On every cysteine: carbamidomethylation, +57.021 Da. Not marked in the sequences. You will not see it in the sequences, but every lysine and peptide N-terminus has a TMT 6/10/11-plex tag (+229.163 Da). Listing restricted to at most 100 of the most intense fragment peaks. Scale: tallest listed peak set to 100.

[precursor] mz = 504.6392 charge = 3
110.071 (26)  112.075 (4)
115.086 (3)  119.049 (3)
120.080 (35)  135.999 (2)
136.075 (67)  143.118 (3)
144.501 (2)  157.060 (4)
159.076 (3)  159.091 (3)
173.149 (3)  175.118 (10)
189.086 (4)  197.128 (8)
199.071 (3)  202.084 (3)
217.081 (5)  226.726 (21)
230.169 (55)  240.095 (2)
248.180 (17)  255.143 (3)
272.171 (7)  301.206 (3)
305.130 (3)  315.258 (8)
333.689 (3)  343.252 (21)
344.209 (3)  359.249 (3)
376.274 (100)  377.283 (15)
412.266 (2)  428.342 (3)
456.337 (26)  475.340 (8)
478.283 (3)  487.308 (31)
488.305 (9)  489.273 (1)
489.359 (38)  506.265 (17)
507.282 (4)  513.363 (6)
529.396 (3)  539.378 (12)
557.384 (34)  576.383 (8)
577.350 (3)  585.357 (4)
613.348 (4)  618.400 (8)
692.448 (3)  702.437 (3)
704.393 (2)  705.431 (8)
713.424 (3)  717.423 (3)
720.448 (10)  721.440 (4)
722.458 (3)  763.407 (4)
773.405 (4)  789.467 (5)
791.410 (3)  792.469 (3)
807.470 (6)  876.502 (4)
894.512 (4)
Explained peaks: 376.27 is y1 +K, 489.36 is y2 +L, 618.40 is y3 +E, 705.43 is y4 +S, 792.47 is y5 +S, 343.25 is b1 +L, 456.34 is b2 +L, 557.38 is b3 +T, 720.45 is b4 +Y, 807.47 is b5 +S, 894.51 is b6 +S, 359.25 is y1-NH3, 344.21 is y4-H2O++, 539.38 is b3-H2O, 702.44 is b4-H2O, 789.47 is b5-H2O, 876.50 is b6-H2O, 315.26 is a1, 428.34 is a2, 529.40 is a3, 692.45 is a4, 189.09 is internal SE-CO, 199.07 is internal SE-H2O, 217.08 is internal SE, 136.08 is immonium Y, 230.17 is cleaved tag, 377.28 is y1 M+1, 721.44 is b4 M+1
Putative peptide: LLTYSSELK - firm, 99%
Elemental formula: C64[13C]8H120N12[15N]2O20
Precursor error: -3.6 ppm
Matched intensity: 61%
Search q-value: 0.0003

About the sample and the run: Taxonomy: Arabidopsis thaliana. Sample conditions: material: whole seedlings. Enzyme used for proteolysis: trypsin. Run on Q Exactive, fragmented with HCD.